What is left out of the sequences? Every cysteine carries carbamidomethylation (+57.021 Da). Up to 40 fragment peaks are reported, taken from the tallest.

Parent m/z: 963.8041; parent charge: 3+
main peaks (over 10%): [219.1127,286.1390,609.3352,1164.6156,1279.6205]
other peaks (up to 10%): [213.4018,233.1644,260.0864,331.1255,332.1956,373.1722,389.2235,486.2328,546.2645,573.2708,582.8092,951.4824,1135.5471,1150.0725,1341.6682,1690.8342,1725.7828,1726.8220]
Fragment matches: 219.11 is b2, 260.09 is int. GDS, 286.14 is int. LGD, 332.20 is b3, 373.17 is int. LGDS, 389.22 is b4, 486.23 is b5-18, 573.27 is b6-18, 582.81 is y10^2, 609.34 is y5, 951.48 is y8, 1150.07 is y21^2, 1164.62 is y10, 1279.62 is y11, 1341.67 is b13, 1725.78 is b17
Plausible peptides:
#1 AFLGDSPMVASHKGPDDGRVQDAYSLR (confidence 0.90)
Modifications: none
Chemical formula: C124H193N37O41S
Calculated mass: 2888.3875 Da
Precursor error: +1.0 ppm
Backbone bonds with an ion: 9 of 26
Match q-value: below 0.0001
From protein: Histidine ammonia-lyase (hutH, A0AAJ6ANP9)
Observed mass: 2888.390 Da

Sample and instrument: Biological source: Microbacterium sp. Sample conditions: strain: HG3. Proteins were proteolysed with trypsin. Acquisition instrument: Q Exactive HF.